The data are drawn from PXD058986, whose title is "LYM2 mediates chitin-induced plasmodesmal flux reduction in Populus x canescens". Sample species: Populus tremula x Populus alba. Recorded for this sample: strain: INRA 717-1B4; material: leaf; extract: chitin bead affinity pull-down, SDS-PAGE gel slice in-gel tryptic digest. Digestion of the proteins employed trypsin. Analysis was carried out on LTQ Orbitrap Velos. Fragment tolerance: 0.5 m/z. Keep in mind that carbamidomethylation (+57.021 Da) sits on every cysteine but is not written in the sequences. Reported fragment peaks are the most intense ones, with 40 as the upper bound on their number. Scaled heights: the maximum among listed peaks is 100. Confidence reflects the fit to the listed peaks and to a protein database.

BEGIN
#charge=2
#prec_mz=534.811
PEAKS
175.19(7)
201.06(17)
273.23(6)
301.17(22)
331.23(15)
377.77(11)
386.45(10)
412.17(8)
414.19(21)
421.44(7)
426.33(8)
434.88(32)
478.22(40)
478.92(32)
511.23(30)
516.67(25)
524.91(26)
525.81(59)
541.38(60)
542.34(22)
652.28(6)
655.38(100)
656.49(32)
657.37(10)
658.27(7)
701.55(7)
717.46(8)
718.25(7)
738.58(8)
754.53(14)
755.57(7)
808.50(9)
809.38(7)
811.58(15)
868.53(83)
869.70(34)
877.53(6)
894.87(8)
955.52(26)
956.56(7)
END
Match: ISGGVNPLGVR, 0.99
Formula: C46H81N15O14; Monoisotopic mass: 1067.6087 Da; Intensity explained: 76%; Bond coverage: 8 of 10; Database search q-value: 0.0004; Residues the ladder does not order: P7-L8, G9-V10
Marked peaks: 175.19 -> y1, 331.23 -> y3, 541.38 -> y5, 655.38 -> y6, 754.53 -> y7, 377.77 -> y7++, 811.58 -> y8, 868.53 -> y9, 434.88 -> y9++, 955.52 -> y10, 478.22 -> y10++, 201.06 -> b2, 414.19 -> b5, 738.58 -> b8, 426.33 -> y4-H2O, 511.23 -> b6-NH3, 877.53 -> b10-NH3, 525.81 -> p-H2O++, 542.34 -> y5 M+1, 656.49 -> y6 M+1, 755.57 -> y7 M+1, 869.70 -> y9 M+1, 956.56 -> y10 M+1